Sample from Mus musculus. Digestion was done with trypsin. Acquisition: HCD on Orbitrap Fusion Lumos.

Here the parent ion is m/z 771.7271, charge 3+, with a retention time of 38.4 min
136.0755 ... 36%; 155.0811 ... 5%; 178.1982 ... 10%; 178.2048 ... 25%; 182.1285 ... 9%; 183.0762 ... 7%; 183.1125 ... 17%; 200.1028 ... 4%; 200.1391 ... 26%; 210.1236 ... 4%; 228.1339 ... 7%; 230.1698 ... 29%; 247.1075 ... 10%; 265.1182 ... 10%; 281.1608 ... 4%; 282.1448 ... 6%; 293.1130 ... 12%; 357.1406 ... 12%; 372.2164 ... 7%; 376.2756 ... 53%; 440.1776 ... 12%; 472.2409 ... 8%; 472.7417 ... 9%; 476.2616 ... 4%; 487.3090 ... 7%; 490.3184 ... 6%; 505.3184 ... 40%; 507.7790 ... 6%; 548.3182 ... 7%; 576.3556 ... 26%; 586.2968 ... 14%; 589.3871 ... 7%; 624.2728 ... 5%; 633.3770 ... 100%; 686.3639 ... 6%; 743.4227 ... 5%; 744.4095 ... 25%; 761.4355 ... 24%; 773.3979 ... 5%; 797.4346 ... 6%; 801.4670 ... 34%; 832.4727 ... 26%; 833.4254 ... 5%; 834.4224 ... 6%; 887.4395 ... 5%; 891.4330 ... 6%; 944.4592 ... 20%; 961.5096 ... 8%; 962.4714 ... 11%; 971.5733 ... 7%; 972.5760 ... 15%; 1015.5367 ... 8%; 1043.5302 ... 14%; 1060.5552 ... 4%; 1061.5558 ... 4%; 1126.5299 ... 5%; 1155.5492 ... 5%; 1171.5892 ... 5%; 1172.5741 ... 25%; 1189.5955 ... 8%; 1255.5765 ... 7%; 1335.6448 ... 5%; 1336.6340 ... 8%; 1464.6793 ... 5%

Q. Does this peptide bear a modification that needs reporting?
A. Yes, record a TMT 6/10/11-plex tag on K20.

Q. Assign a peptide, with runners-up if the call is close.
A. QVAGPLHSNGVEYEAQGAEK[+229.1629]
P(correct): 99%

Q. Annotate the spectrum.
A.
633.3770	y4
376.2756	y1
505.3184	y2
136.0755	imm Y
230.1698	cleaved tag
832.4727	y6
200.1391	a2
576.3556	y3
1172.5741	b12-NH3
744.4095	y5-NH3
761.4355	y5
944.4592	b10-NH3
1043.5302	y18²⁺
586.2968	b12-H2O²⁺
293.1130	internal EY
265.1182	internal EY-CO
472.7417	b10-H2O²⁺ iso1
961.5096	y7
472.2409	b10-H2O²⁺
1189.5955	b12
228.1339	b2
548.3182	b6-H2O
372.2164	y5-H2O²⁺
487.3090	y2-H2O
686.3639	b7-NH3
282.1448	b3-NH3
773.3979	b8-NH3
887.4395	b9-NH3
743.4227	y5-H2O
1464.6793	b14-NH3
1335.6448	b13-NH3
1171.5892	b12-H2O
155.0811	internal GP
1061.5558	b11 iso1
210.1236	b2-H2O
1060.5552	b11
281.1608	b3-H2O
200.1028	internal AQ

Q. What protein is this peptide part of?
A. Sodium-coupled neutral amino acid transporter 4 (Slc38a4, Q8R1S9), residues 301 to 320.

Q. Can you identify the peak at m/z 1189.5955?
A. m/z 1189.5955 = b12; the first 12 residues (QVAGPLHSNGVE), charge 1+.

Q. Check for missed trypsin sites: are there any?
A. None.

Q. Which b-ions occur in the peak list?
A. b2, b11 and b12.